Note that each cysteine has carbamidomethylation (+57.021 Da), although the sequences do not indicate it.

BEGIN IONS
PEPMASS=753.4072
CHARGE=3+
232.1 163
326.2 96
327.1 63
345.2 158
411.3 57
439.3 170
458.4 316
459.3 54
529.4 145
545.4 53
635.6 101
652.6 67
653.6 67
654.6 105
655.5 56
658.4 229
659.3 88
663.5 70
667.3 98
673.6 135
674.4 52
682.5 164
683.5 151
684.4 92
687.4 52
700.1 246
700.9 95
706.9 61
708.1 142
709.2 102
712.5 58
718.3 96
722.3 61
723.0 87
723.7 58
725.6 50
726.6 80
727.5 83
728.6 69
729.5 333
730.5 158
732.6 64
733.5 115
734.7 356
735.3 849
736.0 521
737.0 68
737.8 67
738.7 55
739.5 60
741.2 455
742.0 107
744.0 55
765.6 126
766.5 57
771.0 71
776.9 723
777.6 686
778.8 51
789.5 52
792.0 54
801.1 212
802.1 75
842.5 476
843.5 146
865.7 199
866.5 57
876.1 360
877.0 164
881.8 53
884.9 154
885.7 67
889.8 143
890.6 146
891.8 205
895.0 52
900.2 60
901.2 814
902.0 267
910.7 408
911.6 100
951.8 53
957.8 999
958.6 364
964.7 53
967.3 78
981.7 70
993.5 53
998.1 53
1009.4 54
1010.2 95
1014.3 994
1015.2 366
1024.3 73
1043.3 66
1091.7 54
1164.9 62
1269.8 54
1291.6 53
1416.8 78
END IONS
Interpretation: LVLLPCAGGATDTFIAEAILGR (99%)
Mods: only the fixed ones
Share of listed intensity explained: 42%
Bond coverage: 11 of 21
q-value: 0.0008
Protein: Uncharacterized protein (CHLRE_09g387949v5, A8J135)
Residues: 136-157
Organism: Chlamydomonas reinhardtii
Measured neutral mass: 2257.200 Da
Matched peaks: y2+ = 232.1; b3+ = 326.2; y3+ = 345.2; b4+ = 439.3; y4+ = 458.4; y4+ isotope = 459.3; y5+ = 529.4; b13++ = 635.6; y6+ = 658.4; y6+ isotope = 659.3; b14-H2O++ = 700.1; y7-NH3+ = 712.5; y14++ = 718.3; y7+ = 729.5; y7+ isotope = 730.5; a7+ = 739.5; b15++ = 765.6; b16-H2O++ = 792.0; b16++ = 801.1; y8+ = 842.5; y8+ isotope = 843.5; b17++ = 865.7; b18++ = 901.2; y18++ = 910.7; b19++ = 957.8; y19++ = 967.3; b20++ = 1014.3; b13+ = 1269.8; b14+ = 1416.8

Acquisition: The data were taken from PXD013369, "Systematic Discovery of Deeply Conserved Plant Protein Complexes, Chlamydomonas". Derived from Chlamydomonas reinhardtii. Sample details: run type: fraction series; strain: UTEX 2337 (cell wall-less); material: whole cells; extract: nuclear extract (CelLytic PN kit); method: size exclusion fractionation (BioSep-SEC-s4000), Orbitrap Fusion; fraction: 34. The protease here was trypsin. Expect fragment mass errors of up to 0.5 m/z.